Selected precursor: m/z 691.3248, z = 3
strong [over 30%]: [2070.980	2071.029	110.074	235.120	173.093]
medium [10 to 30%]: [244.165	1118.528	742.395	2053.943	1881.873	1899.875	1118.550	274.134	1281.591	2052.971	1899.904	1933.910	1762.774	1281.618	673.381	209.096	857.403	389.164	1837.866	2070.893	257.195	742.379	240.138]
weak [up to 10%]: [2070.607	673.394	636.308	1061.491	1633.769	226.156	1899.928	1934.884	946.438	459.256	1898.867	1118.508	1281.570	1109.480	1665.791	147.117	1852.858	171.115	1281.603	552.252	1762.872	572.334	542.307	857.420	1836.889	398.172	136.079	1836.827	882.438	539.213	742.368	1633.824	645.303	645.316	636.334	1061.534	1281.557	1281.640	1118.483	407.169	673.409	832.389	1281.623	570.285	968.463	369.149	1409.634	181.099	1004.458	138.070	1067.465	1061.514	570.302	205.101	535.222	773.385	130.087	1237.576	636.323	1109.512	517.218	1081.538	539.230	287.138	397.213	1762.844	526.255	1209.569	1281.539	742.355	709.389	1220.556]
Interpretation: HPGDQKQYGGFDNRGLEPG
Estimated probability: 99%
Elemental formula: C89H130N28O30
Theoretical neutral mass: 2070.9508 Da
Error: +0.9 ppm
Cleavages seen: 11 of 18
Source protein: Receptor-type tyrosine-protein phosphatase S (PTPRS, Q13332)
Precursor neutral mass: 2070.953 Da
Order taken from the database: G3-D4, G10-F11, N13-E17, P18-G19
Marked peaks:
  110.074 imm H
  235.120 b2
  173.093 y2
  1118.528 y11
  1881.873 b17-H2O
  1899.875 b17
  274.134 b3-H2O
  1281.591 y12
  857.403 y8
  389.164 b4-H2O
  1837.866 y17
  742.379 y7
  1061.491 y10
  1934.884 y18
  1665.791 y15
  645.316 b6-H2O
  407.169 b4
  1409.634 y13
  535.222 b5
  517.218 b5-H2O
  397.213 y4-H2O
  1762.844 y16-H2O

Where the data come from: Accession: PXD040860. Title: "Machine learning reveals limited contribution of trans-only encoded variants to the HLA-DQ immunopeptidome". Species of origin: Homo sapiens. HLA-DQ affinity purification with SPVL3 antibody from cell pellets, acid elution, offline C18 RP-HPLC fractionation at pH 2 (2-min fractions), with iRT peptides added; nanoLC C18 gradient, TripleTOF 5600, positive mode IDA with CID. Conditions of this sample: run type: fraction series; strain: IHW09100; material: HLA-homozygous B lymphoblastoid cells; medium: RPMI with 15% fetal bovine serum and sodium pyruvate; extract: HLA-DQ-bound peptides (SPVL3 antibody affinity eluate); fraction: RP-HPLC fraction 18. No protease was used to prepare these peptides. The instrument in this experiment was TripleTOF 5600.